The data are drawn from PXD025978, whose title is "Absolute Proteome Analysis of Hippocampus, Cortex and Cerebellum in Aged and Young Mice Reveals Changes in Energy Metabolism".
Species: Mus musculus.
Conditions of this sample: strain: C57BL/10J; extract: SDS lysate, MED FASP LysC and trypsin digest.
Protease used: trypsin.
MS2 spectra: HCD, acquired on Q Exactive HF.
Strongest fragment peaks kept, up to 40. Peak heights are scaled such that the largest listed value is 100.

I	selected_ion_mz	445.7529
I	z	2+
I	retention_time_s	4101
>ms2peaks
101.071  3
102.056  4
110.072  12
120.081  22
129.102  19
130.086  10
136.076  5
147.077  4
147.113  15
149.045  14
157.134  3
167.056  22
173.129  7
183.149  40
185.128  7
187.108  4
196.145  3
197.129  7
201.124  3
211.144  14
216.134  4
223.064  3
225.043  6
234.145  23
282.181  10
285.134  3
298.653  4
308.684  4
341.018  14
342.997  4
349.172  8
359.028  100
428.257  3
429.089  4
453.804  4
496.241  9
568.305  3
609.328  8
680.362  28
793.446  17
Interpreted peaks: 147.11 = y1, 234.15 = y2, 349.17 = y3, 496.24 = y4, 609.33 = y5, 680.36 = y6, 793.45 = y7, 211.14 = b2, 282.18 = b3, 129.10 = y1-18, 130.09 = y1-17, 216.13 = y2-18, 183.15 = a2, 157.13 = internal LA-28, 185.13 = internal LA, 120.08 = Imm-F
Proposed peptides: {"PLALFDSK": "99%"}
PTMs: none; Formula: C42H67N9O12; Calculated monoisotopic mass: 889.4909 Da; Precursor error: +0.4 ppm; Share of listed intensity explained: 50%; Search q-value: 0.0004; Protein: Rab3 GTPase-activating protein non-catalytic subunit (Rab3gap2, Q8BMG7); Protein positions: 1156-1163; Residues the ladder does not order: none